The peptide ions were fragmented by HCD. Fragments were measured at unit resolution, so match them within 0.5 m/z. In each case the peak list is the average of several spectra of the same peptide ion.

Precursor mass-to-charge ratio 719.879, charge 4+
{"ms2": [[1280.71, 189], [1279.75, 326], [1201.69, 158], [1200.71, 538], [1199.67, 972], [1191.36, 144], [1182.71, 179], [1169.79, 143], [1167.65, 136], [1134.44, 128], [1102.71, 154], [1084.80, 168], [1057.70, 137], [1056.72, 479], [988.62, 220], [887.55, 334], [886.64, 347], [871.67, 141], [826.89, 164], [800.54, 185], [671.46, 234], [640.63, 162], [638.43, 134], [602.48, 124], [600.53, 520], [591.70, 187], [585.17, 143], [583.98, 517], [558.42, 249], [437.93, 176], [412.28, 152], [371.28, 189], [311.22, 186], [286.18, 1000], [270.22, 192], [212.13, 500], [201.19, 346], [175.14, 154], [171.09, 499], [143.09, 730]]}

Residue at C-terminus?
Arginine (R).

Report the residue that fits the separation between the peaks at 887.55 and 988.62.
They sit 101.07 apart, and that matches threonine (T) (residue mass 101.05).

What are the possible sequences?
GLDIPNVDLVVHYEIPNTSELFVHR
Est. probability: 0.99

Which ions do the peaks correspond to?
| m/z | ion |
|---|---|
| 175.14 | y1 |
| 558.42 | y4 |
| 671.46 | y5 |
| 800.54 | y6 |
| 887.55 | y7 |
| 988.62 | y8 |
| 1102.71 | y9 |
| 1199.67 | y10 |
| 600.53 | y10^2 |
| 871.67 | y14^2 |
| 1084.80 | y18^2 |
| 1134.44 | y19^2 |
| 1191.36 | y20^2 |
| 826.89 | y21^3 |
| 171.09 | b2 |
| 286.18 | b3 |
| 143.09 | a2 |
| 371.28 | a4 |
| 1200.71 | y10 M+1 |

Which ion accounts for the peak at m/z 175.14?
The peak at m/z 175.14 belongs to y1, i.e. the last residue (R), charge 1+.